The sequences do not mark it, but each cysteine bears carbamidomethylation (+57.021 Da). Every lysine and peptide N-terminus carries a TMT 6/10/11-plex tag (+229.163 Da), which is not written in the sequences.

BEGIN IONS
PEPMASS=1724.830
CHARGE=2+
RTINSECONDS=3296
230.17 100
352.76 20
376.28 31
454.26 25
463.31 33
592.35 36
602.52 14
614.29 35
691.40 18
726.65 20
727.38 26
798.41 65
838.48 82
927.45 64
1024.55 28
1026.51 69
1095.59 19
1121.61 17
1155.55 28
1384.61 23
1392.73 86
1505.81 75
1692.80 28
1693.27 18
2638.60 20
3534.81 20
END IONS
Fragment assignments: 376.28 -> y1+ | 463.31 -> y2+ | 592.35 -> y3+ | 691.40 -> y4+ | 838.48 -> y5+ | 1024.55 -> y7+ | 1095.59 -> y8+ | 1392.73 -> y11+ | 1505.81 -> y12+ | 454.26 -> b2+ | 614.29 -> b3+ | 727.38 -> b4+ | 798.41 -> b5+ | 927.45 -> b6+ | 1026.51 -> b7+ | 1155.55 -> b8+ | 1384.61 -> b10+ | 230.17 -> intact tag
Interpretation: SHCIAEVENDEM[Oxidation]PADLPSLAADFVESK (90%)
PTMs: oxidation on M12
Molecular formula: C142[13C]8H236N34[15N]2O52S2
Matched intensity: 84%
Bond coverage: 17 of 26
Protein's organism: Homo sapiens

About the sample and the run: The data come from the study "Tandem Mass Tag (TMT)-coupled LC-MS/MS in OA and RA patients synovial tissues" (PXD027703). The sample is from Homo sapiens. Sample details: run type: fraction series; material: synovial tissue; mixed groups: rheumatoid arthritis pools and osteoarthritis pools; extract: high pH reversed-phase peptide fraction. Cleavage enzyme: trypsin. The spectra come from Q Exactive, and fragmentation was by HCD.